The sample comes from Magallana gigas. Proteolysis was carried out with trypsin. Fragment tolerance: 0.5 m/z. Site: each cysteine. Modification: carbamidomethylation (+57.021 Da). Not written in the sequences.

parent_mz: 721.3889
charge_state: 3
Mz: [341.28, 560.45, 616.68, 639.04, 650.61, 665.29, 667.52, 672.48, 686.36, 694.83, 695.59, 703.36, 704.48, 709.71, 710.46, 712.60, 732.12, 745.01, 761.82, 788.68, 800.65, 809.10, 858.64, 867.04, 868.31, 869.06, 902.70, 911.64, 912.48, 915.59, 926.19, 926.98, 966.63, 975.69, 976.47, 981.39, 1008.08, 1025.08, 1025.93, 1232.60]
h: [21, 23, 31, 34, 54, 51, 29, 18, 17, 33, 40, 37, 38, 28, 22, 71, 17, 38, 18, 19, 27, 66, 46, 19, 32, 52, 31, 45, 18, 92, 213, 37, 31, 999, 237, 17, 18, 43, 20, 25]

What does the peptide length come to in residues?
19 residues.

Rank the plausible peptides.
IVVDCIETIHDLLQTAPPK
Probability correct: 99%
Other possibilities: nothing close

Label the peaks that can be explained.
341.28: y3; 560.45: y10^2; 667.52: y12^2; 868.31: y15^2; 911.64: b16^2; 926.19: y16^2; 966.63: y17-H2O^2; 975.69: y17^2; 1025.08: y18^2; 1232.60: y11